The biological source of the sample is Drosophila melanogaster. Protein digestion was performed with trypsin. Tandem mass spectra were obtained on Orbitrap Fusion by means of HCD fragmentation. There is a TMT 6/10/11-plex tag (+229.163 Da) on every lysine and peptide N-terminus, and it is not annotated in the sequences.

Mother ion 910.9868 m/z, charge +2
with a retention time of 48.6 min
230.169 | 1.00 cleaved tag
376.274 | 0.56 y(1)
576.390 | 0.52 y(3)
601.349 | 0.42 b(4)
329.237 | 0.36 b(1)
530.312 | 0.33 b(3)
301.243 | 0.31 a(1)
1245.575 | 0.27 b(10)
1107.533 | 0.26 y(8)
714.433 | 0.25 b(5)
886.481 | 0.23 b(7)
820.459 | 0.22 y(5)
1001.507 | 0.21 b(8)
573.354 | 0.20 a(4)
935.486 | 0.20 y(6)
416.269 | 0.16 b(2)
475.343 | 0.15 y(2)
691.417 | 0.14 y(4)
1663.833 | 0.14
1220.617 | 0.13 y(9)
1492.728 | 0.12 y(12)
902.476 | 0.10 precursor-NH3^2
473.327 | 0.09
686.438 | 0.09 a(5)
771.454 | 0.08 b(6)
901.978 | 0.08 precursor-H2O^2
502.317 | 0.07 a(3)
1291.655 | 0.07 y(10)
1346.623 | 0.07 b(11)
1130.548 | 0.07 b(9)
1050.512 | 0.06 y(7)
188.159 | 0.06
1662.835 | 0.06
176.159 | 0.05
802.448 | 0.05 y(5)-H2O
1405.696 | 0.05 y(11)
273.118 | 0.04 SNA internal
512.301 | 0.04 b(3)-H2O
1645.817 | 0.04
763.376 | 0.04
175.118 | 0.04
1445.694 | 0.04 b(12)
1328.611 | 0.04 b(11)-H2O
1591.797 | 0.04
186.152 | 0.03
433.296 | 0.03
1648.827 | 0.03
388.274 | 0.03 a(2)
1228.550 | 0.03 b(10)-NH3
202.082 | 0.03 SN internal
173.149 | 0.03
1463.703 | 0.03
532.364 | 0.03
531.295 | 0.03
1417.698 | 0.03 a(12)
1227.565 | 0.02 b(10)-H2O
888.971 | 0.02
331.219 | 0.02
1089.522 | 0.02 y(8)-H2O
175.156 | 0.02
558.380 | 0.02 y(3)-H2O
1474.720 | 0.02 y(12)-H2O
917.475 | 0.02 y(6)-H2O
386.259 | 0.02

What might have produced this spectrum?
VSNALGDDEDTVK
Match probability: 99%